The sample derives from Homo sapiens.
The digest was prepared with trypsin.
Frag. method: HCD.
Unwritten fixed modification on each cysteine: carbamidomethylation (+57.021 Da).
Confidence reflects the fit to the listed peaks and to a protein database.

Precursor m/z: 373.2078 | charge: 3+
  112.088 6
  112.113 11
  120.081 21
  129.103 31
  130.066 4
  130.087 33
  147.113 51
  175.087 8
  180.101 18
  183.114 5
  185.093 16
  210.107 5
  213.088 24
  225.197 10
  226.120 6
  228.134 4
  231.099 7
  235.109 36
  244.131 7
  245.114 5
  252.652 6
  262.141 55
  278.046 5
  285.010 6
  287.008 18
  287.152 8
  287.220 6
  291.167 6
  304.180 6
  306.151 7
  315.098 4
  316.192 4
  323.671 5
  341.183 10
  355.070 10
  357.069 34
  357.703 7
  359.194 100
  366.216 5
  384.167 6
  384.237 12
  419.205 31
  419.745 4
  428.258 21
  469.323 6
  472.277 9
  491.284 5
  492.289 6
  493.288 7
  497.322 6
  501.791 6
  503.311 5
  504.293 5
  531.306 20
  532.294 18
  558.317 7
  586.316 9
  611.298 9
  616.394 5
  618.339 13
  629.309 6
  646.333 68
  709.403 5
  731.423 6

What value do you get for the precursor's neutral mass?
Evaluating 3 × (m/z − 1.00728) gives 1116.602 Da.

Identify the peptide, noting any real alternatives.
{"DFRINLPDK": "99%"}

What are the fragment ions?
112.088 (imm(R-NH3)); 120.081 (imm(F)); 129.103 (y1-H2O); 130.087 (y1-NH3); 147.113 (y1); 180.101 (y3++); 185.093 (int(PD-CO)); 210.107 (b3++); 213.088 (int(PD)); 228.134 (int(IN)); 235.109 (a2); 244.131 (y2-H2O); 245.114 (y2-NH3); 262.141 (y2); 304.180 (int(FR)); 323.671 (b5++); 341.183 (y3-H2O); 359.194 (y3); 384.237 (int(RIN)); 419.205 (b3); 419.745 (y7-NH3++); 428.258 (y7++); 472.277 (y4); 497.322 (int(RINL)); 501.791 (y8++); 504.293 (a4); 531.306 (int(FRIN)); 532.294 (b4); 586.316 (y5); 618.339 (a5); 629.309 (b5-NH3); 646.333 (b5)

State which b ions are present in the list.
b3, b4 and b5.

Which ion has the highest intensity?
You are looking at y3 at m/z 359.194, which corresponds to the last 3 residues (PDK), charge 1+.

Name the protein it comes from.
Transmembrane protein 51 (TMEM51, Q9NW97), residues 215 to 223.

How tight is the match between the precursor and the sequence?
The deviation from the calculated m/z of 373.2049 is +7.9 ppm.